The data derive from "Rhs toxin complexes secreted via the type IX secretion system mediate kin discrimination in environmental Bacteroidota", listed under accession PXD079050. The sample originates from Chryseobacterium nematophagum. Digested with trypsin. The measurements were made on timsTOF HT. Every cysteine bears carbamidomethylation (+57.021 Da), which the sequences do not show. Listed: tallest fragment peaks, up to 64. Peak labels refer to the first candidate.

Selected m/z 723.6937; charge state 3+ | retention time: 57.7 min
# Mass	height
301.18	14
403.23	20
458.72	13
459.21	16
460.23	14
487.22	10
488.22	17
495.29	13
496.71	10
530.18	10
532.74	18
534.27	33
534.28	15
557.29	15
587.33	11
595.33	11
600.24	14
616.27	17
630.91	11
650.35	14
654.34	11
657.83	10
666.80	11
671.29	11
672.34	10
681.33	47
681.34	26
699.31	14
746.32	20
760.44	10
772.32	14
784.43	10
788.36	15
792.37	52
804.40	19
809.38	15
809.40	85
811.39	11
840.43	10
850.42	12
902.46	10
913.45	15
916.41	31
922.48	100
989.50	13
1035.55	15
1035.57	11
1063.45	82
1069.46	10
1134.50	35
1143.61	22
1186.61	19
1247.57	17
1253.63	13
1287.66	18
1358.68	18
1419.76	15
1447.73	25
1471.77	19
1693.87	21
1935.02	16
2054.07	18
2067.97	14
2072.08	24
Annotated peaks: 403.23 [y4], 460.23 [int QM[+15.9949]AL], 534.27 [y5], 616.27 [b6], 681.34 [y6], 699.31 [b7-H2O], 788.36 [b8], 792.37 [y7-NH3], 804.40 [y15-NH3²⁺], 809.40 [y7], 916.41 [b9], 922.48 [y8], 1035.57 [y9], 1063.45 [b10], 1134.50 [b11], 1247.57 [b12], 1253.63 [y11]
Top candidate: VAMQDATAQM[+15.9949]ALLQFMQAGK
Estimated confidence: 0.99
Not ruled out: none
Modified residues: oxidation on M10; Theoretical neutral mass: 2168.0428 Da; Error: +7.6 ppm; Matched intensity: 45%; Residues the ladder does not order: V1-A6, T7-A8, Q17-K20